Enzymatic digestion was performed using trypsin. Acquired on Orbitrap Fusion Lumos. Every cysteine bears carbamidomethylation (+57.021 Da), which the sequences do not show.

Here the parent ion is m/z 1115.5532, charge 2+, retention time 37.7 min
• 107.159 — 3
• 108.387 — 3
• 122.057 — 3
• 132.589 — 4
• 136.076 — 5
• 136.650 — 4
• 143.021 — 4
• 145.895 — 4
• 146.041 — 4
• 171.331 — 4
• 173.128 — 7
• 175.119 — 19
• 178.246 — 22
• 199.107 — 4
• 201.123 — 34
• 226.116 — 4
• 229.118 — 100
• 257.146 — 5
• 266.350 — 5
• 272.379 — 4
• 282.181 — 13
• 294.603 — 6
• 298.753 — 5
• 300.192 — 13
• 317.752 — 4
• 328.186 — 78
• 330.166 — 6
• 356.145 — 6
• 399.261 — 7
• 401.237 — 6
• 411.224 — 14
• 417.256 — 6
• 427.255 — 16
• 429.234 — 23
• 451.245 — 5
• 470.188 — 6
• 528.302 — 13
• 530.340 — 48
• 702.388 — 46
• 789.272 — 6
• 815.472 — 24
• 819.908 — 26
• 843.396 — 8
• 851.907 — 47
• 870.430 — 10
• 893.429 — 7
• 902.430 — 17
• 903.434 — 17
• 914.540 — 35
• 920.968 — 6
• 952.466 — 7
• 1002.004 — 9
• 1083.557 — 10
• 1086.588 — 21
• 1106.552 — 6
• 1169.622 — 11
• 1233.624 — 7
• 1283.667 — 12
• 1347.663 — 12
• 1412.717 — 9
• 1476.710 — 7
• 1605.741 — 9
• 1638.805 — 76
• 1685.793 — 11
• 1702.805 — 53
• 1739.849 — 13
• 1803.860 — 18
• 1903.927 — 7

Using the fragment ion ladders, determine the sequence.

The precursor sits at m/z 1115.5532 with charge 2+, so the neutral mass is 2229.092 Da.

The y series is read from the C-terminus and starts from water plus a proton (19.018):
y1 175.119: +156.101 = R
y3 417.256: +242.137 = a gap that may be E + L/I, or K + N (this step gives no order)
y4 530.340: +113.084 = L/I
y6 702.388: +172.048 = a gap that may be D + G (this step gives no order)
y7 815.472: +113.084 = L/I
y8 914.540: +99.068 = V
y10 1086.588: +172.048 = a gap that may be D + G (this step gives no order)
y11 1233.624: +147.036 = M(+15.99)
y12 1347.663: +114.039 = N
y13 1476.710: +129.047 = E
y14 1605.741: +129.031 = E
y15 1702.805: +97.064 = P
y16 1803.860: +101.055 = T
Last y -> MH+ (whole peptide): 426.24 = a gap that this step does not resolve

The b-ion series, read from the N-terminus, with a start of 1.007 (one proton):
b2 229.118: +228.111 = a gap that may be D + L/I, or E + V, or M + P (this step gives no order)
b3 328.186: +99.068 = V
b4 427.255: +99.069 = V
b5 528.302: +101.047 = T

The steps fix <gap 228.111>VVTPEENM(ox)<gap 172.048>VL<gap 172.048>L<gap 242.137>R, where a mass stands for residues that they leave open. L stands for leucine or isoleucine, which have the same mass.

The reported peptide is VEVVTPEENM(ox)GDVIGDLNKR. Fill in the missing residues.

VE weighs 228.111, for the gap of 228.111.
GD weighs 172.048, for the gap of 172.048.
GD weighs 172.048, for the gap of 172.048.
NK weighs 242.138, for the gap of 242.137.
Its calculated mass is 2229.095 Da, and the precursor gives 2229.092.

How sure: almost certain
Annotation: [(175.119, "y1+ +R"), (417.256, "y3+ +NK"), (530.340, "y4+ +L"), (702.388, "y6+ +GD"), (815.472, "y7+ +I"), (914.540, "y8+ +V"), (1086.588, "y10+ +GD"), (1233.624, "y11+ +M(ox)"), (1347.663, "y12+ +N"), (1476.710, "y13+ +E"), (1605.741, "y14+ +E"), (1702.805, "y15+ +P"), (851.907, "y15++"), (1803.860, "y16+ +T"), (902.430, "y16++"), (229.118, "b2+ +VE"), (328.186, "b3+ +V"), (427.255, "b4+ +V"), (528.302, "b5+ +T"), (1169.622, "y11-CH4SO+"), (1283.667, "y12-CH4SO+"), (1412.717, "y13-CH4SO+"), (1638.805, "y15-CH4SO+"), (1685.793, "y15-NH3+"), (819.908, "y15-CH4SO++"), (843.396, "y15-NH3++"), (1739.849, "y16-CH4SO+"), (870.430, "y16-CH4SO++"), (893.429, "y16-H2O++"), (201.123, "a2+"), (300.192, "a3+"), (399.261, "a4+"), (1083.557, "precursor-CH4SO++"), (1106.552, "precursor-H2O++"), (199.107, "int TP"), (356.145, "int PEE"), (429.234, "int EVVT"), (470.188, "int PEEN")]